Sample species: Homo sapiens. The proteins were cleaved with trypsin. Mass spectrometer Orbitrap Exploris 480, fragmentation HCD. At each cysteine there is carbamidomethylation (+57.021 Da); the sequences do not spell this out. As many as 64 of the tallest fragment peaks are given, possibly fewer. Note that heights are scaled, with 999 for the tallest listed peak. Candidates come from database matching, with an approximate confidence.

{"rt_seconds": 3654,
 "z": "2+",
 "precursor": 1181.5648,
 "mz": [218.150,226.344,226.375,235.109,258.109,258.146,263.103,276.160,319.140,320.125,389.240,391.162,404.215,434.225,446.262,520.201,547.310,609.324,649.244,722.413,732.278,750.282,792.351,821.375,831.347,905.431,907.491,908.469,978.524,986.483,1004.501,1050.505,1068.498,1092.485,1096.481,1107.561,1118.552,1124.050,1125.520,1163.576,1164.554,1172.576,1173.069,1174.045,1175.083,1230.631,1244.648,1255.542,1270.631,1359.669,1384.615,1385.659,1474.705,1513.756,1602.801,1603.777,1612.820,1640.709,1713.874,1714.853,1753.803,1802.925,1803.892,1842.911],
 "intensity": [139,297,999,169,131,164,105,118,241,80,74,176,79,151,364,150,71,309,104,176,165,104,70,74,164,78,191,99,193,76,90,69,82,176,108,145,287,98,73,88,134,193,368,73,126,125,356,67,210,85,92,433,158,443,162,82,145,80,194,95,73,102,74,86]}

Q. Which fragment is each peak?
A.
235.109 a2
258.109 internal-QE
258.146 y2-H2O
263.103 b2
276.160 y2
389.240 y3
391.162 b3
446.262 y4
520.201 b4
609.324 y5
649.244 b5
722.413 y6
732.278 b6-H2O
831.347 b7-H2O
907.491 y8
978.524 y9
986.483 y17++
1050.505 y18++
1092.485 b9
1107.561 y10
1124.050 y19++
1255.542 b10
1270.631 y11
1385.659 y12
1513.756 y13
1612.820 y14
1640.709 b14
1713.874 y15
1753.803 b15
1842.911 y16

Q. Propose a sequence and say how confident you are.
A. DFQEETVKDYEAGQLYGLEK (99%)